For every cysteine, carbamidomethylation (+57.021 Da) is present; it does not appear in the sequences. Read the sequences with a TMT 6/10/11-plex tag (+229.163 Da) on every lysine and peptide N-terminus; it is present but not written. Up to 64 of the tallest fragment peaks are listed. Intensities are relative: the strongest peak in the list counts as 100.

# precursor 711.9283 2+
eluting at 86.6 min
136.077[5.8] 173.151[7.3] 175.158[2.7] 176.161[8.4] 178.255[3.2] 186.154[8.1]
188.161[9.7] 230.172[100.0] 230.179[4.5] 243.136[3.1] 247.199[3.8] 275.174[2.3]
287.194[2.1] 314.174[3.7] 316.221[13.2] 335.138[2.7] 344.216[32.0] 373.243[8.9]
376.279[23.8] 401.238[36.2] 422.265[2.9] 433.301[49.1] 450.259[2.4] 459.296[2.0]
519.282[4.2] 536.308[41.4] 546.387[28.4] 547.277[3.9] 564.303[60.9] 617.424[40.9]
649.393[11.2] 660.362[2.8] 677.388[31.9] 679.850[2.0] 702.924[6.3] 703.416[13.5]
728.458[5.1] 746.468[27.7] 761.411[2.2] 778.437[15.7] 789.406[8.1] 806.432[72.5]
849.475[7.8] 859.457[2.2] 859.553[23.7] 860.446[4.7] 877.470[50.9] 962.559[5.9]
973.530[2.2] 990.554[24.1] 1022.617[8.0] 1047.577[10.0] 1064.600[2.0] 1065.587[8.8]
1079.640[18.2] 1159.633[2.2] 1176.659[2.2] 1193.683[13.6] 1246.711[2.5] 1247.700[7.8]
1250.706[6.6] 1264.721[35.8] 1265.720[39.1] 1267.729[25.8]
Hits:
#1 NGYLEALGK, high, 99%
Modifications: only the fixed ones
Intensity explained: 79%
Cleavages seen: 8 of 8
Organism: Desulfitobacterium hafniense
Observed mass: 1421.842 Da
Assigned peaks: imm(Y) 136.077; whole tag 230.172; internal-LE 243.136; internal-LEA 314.174; a1 316.221; b1 344.216; a2 373.243; y1 376.279; b2 401.238; y2 433.301; a3 536.308; y3 546.387; b3-NH3 547.277; b3 564.303; y4 617.424; a4 649.393; b4-NH3 660.362; b4 677.388; parent-H2O²⁺ 702.924; parent-NH3²⁺ 703.416; y5-H2O 728.458; y5 746.468; a5 778.437; b5-NH3 789.406; b5 806.432; a6 849.475; b6-H2O 859.457; y6 859.553; b6-NH3 860.446; b6 877.470; a7 962.559; b7-NH3 973.530; b7 990.554; y7 1022.617; b8 1047.577; y8 1079.640

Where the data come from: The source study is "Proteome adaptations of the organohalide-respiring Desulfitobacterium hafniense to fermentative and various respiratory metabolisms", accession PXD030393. Sample: Desulfitobacterium hafniense DCB-2. Sample conditions: strain: DCB-2; material: cells; extract: OFF-Gel peptide fraction; fraction: 07. The digesting enzyme was trypsin. The instrument in this experiment was Orbitrap Fusion Lumos; ions were fragmented by HCD.